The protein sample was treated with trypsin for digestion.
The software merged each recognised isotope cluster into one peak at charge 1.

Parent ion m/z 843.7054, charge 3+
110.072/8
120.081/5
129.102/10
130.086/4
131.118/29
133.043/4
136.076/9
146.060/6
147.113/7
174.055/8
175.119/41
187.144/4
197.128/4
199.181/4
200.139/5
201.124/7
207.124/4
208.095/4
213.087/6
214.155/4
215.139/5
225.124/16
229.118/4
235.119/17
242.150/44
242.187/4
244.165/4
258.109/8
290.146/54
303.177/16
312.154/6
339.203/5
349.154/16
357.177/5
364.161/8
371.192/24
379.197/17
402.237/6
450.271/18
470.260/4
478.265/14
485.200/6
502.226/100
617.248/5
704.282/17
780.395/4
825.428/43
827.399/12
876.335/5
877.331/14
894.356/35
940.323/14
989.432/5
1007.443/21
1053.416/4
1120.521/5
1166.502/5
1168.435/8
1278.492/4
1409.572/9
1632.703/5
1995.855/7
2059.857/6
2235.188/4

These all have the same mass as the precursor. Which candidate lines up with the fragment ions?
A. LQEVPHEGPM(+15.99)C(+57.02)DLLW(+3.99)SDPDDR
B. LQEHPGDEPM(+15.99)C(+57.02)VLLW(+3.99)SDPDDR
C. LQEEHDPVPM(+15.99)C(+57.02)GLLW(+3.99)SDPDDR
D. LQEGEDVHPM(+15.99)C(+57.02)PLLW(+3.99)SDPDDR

LQEVPHEGPM(+15.99)C(+57.02)DLLW(+3.99)SDPDDR, candidate A. The b and y ions that match come to 13 for A, 11 for B, 11 for C and 11 for D.

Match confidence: 85%
Explained peaks:
mz,ion
502.23,y4
290.15,y2
242.15,b2
175.12,y1
894.36,y7
371.19,b3
1007.44,y8
235.12,int. PH
704.28,y6
225.12,b2-NH3
877.33,y7-NH3
1409.57,b12
258.11,int. QE
110.07,immonium H
364.16,int. PHE
1995.86,y17-CH4SO
201.12,int. EV-CO
2059.86,y17
213.09,int. DP
485.20,y4-NH3
1120.52,y9
357.18,int. QEV
1632.70,y14-CH4SO
876.34,y7-H2O
617.25,y5
989.43,y8-H2O
229.12,int. EV
470.26,b4
214.16,a2
207.12,int. PH-CO
133.04,immonium C(cam)
197.13,int. VP